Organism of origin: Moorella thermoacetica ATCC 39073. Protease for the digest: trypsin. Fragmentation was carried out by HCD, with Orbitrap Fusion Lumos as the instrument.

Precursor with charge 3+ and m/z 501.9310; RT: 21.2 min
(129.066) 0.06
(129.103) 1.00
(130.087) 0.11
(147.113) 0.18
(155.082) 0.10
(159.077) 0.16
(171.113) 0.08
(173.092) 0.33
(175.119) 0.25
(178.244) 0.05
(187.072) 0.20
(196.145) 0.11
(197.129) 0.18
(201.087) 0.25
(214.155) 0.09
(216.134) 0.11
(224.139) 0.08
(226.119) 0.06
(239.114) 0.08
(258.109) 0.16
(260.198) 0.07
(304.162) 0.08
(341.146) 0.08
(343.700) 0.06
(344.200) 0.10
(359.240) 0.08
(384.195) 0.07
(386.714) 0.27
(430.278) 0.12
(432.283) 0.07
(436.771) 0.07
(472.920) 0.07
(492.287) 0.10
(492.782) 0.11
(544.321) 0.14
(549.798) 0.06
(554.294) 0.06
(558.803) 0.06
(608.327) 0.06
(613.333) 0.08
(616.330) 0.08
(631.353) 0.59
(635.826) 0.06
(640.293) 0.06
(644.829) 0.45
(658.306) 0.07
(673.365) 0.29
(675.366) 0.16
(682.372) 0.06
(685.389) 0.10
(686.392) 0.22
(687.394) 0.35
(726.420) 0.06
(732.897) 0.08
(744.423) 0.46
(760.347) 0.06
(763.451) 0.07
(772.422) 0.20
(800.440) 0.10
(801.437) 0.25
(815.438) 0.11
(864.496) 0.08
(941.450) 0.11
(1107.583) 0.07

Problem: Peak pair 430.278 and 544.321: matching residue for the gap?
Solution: The step is 114.043; asparagine (N) has residue mass 114.043 and matches it.

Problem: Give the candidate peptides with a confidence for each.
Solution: SKGDEDKLSNALAR, 99%

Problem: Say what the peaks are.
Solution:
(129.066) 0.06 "none"
(129.103) 1.00 "none"
(130.087) 0.11 "none"
(147.113) 0.18 "none"
(155.082) 0.10 "none"
(159.077) 0.16 "none"
(171.113) 0.08 "none"
(173.092) 0.33 "none"
(175.119) 0.25 "y1+"
(178.244) 0.05 "none"
(187.072) 0.20 "none"
(196.145) 0.11 "none"
(197.129) 0.18 "none"
(201.087) 0.25 "none"
(214.155) 0.09 "none"
(216.134) 0.11 "b2+"
(224.139) 0.08 "none"
(226.119) 0.06 "none"
(239.114) 0.08 "none"
(258.109) 0.16 "none"
(260.198) 0.07 "none"
(304.162) 0.08 "none"
(341.146) 0.08 "none"
(343.700) 0.06 "none"
(344.200) 0.10 "none"
(359.240) 0.08 "y3+"
(384.195) 0.07 "none"
(386.714) 0.27 "none"
(430.278) 0.12 "y4+"
(432.283) 0.07 "none"
(436.771) 0.07 "y8++"
(472.920) 0.07 "y13+++"
(492.287) 0.10 "none"
(492.782) 0.11 "none"
(544.321) 0.14 "y5+"
(549.798) 0.06 "y10-H2O++"
(554.294) 0.06 "none"
(558.803) 0.06 "y10++"
(608.327) 0.06 "none"
(613.333) 0.08 "none"
(616.330) 0.08 "none"
(631.353) 0.59 "y6+"
(635.826) 0.06 "y12-H2O++"
(640.293) 0.06 "none"
(644.829) 0.45 "y12++"
(658.306) 0.07 "none"
(673.365) 0.29 "none"
(675.366) 0.16 "none"
(682.372) 0.06 "none"
(685.389) 0.10 "none"
(686.392) 0.22 "none"
(687.394) 0.35 "none"
(726.420) 0.06 "y7-H2O+"
(732.897) 0.08 "none"
(744.423) 0.46 "none"
(760.347) 0.06 "b7+"
(763.451) 0.07 "none"
(772.422) 0.20 "none"
(800.440) 0.10 "none"
(801.437) 0.25 "none"
(815.438) 0.11 "none"
(864.496) 0.08 "none"
(941.450) 0.11 "none"
(1107.583) 0.07 "none"
Probably co-isolated: QIVAETGAKPTHPGADTALK, 4+, precursor 502.02. Ions: 147.113 y1+ | 260.198 y2+ | 432.283 y4+ | 675.366 y7+ | 772.422 y8+ | 1107.583 y11+